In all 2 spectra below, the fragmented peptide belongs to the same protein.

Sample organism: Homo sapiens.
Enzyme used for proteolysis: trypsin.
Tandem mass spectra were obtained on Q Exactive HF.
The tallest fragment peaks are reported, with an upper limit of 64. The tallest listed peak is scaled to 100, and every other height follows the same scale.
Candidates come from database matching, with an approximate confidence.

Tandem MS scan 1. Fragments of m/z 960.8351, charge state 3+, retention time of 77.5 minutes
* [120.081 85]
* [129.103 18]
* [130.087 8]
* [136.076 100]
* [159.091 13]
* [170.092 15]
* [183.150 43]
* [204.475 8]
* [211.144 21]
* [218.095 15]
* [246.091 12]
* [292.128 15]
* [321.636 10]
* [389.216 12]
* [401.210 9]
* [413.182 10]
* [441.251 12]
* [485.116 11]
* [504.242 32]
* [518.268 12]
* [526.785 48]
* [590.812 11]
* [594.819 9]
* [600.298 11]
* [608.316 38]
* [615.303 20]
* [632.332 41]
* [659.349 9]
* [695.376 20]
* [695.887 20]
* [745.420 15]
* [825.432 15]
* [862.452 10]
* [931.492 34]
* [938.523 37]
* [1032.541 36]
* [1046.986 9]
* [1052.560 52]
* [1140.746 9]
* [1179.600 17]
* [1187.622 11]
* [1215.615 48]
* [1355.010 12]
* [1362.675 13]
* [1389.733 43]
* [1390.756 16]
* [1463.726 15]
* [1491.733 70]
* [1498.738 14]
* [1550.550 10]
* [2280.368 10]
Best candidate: NMNVRPLLNYFEPLFTWLKDQNK
Chance of being right: 0.99
Fragment assignments:
* [120.081 85] (Imm-F)
* [129.103 18] (y1-18)
* [130.087 8] (y1-17)
* [136.076 100] (Imm-Y)
* [159.091 13] (Imm-W)
* [170.092 15] (unknown)
* [183.150 43] (internal PL-28)
* [204.475 8] (unknown)
* [211.144 21] (internal PL)
* [218.095 15] (a2)
* [246.091 12] (b2)
* [292.128 15] (unknown)
* [321.636 10] (unknown)
* [389.216 12] (y3)
* [401.210 9] (unknown)
* [413.182 10] (unknown)
* [441.251 12] (unknown)
* [485.116 11] (unknown)
* [504.242 32] (y4)
* [518.268 12] (b9-17(2+))
* [526.785 48] (b9(2+))
* [590.812 11] (unknown)
* [594.819 9] (unknown)
* [600.298 11] (unknown)
* [608.316 38] (b10(2+))
* [615.303 20] (b5)
* [632.332 41] (y5)
* [659.349 9] (unknown)
* [695.376 20] (y11(2+))
* [695.887 20] (unknown)
* [745.420 15] (y6)
* [825.432 15] (b7)
* [862.452 10] (unknown)
* [931.492 34] (y7)
* [938.523 37] (b8)
* [1032.541 36] (y8)
* [1046.986 9] (unknown)
* [1052.560 52] (b9)
* [1140.746 9] (unknown)
* [1179.600 17] (y9)
* [1187.622 11] (a10)
* [1215.615 48] (b10)
* [1355.010 12] (unknown)
* [1362.675 13] (b11)
* [1389.733 43] (y11)
* [1390.756 16] (unknown)
* [1463.726 15] (unknown)
* [1491.733 70] (b12)
* [1498.738 14] (unknown)
* [1550.550 10] (unknown)
* [2280.368 10] (unknown)

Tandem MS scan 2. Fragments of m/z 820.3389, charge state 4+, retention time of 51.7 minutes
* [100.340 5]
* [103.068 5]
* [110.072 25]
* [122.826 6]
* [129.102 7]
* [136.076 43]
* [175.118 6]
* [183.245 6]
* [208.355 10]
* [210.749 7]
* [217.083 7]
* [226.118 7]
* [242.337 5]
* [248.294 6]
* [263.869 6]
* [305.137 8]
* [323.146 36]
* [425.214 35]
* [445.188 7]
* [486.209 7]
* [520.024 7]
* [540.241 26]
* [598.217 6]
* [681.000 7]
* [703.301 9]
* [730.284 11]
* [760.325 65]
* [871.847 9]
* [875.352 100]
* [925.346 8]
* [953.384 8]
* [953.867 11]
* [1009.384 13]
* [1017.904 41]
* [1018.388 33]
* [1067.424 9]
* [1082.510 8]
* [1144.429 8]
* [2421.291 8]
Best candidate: ANHYEDYGDYWRGDYEVNGVDGYDYSR
Chance of being right: 0.99
Fragment assignments:
* [100.340 5] (unknown)
* [103.068 5] (unknown)
* [110.072 25] (Imm-H)
* [122.826 6] (unknown)
* [129.102 7] (unknown)
* [136.076 43] (Imm-Y)
* [175.118 6] (y1)
* [183.245 6] (unknown)
* [208.355 10] (unknown)
* [210.749 7] (unknown)
* [217.083 7] (unknown)
* [226.118 7] (unknown)
* [242.337 5] (unknown)
* [248.294 6] (unknown)
* [263.869 6] (unknown)
* [305.137 8] (b3-18)
* [323.146 36] (b3)
* [425.214 35] (y3)
* [445.188 7] (unknown)
* [486.209 7] (b4)
* [520.024 7] (unknown)
* [540.241 26] (y4)
* [598.217 6] (b5-17)
* [681.000 7] (unknown)
* [703.301 9] (y5)
* [730.284 11] (b6)
* [760.325 65] (y6)
* [871.847 9] (b14(2+))
* [875.352 100] (y7)
* [925.346 8] (unknown)
* [953.384 8] (b15(2+))
* [953.867 11] (unknown)
* [1009.384 13] (b16-17(2+))
* [1017.904 41] (b16(2+))
* [1018.388 33] (unknown)
* [1067.424 9] (b17(2+))
* [1082.510 8] (unknown)
* [1144.429 8] (unknown)
* [2421.291 8] (unknown)

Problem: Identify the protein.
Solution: Angiotensin-converting enzyme 2 (ACE2, Q9BYF1).

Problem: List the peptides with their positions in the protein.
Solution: ANHYEDYGDYWRGDYEVNGVDGYDYSR (193-219), NMNVRPLLNYFEPLFTWLKDQNK (578-600).

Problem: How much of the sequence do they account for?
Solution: 50/805 residues (6%).